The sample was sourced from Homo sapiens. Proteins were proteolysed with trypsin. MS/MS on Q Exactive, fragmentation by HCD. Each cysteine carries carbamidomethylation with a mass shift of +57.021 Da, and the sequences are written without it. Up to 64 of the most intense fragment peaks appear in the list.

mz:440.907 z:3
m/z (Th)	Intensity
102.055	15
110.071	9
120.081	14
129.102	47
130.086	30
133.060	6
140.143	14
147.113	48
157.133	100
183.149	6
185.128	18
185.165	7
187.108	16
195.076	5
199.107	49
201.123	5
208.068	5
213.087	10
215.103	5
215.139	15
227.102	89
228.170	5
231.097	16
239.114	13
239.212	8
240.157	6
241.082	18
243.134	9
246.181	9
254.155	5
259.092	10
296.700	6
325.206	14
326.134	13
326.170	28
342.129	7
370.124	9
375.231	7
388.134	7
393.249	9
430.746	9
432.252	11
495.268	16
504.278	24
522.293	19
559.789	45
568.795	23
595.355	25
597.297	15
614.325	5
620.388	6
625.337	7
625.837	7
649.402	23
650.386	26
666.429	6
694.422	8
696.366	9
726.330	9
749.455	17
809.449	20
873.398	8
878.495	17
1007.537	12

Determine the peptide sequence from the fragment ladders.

Precursor at m/z 440.907 and 3+, hence neutral mass 1319.699 Da.

Series: y; read from: C-terminus; start: water plus a proton (19.018):
y1 147.113: +128.095 = K
y2 246.181: +99.068 = V
y3 393.249: +147.068 = F
y4 522.293: +129.044 = E
y5 650.386: +128.093 = K
y6 749.455: +99.069 = V
y7 878.495: +129.040 = E
y8 1007.537: +129.042 = E
Beyond the last y ion, up to the whole peptide (MH+): 313.17 = an unread stretch

Together the steps give <gap 313.17>EEVKEFVK, with each open stretch written as its mass.

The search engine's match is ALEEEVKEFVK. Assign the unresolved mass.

Gap 313.17 -> ALE (313.164)
The peptide's calculated mass is 1319.697 Da.

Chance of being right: 0.99
What each peak is:
m/z 147.113: y1
m/z 246.181: y2
m/z 393.249: y3
m/z 522.293: y4
m/z 650.386: y5
m/z 749.455: y6
m/z 375.231: y6++
m/z 878.495: y7
m/z 1007.537: y8
m/z 504.278: y8++
m/z 568.795: y9++
m/z 625.337: y10++
m/z 185.128: b2
m/z 129.102: y1-H2O
m/z 130.086: y1-NH3
m/z 228.170: y2-H2O
m/z 430.746: y7-H2O++
m/z 495.268: y8-H2O++
m/z 559.789: y9-H2O++
m/z 157.133: a2
m/z 215.139: internal LE-CO
m/z 231.097: internal EE-CO
m/z 241.082: internal EE-H2O
m/z 243.134: internal LE
m/z 259.092: internal EE
m/z 370.124: internal EEE-H2O
m/z 388.134: internal EEE
m/z 102.055: imm(E)
m/z 120.081: imm(F)
m/z 625.837: y10++ 13C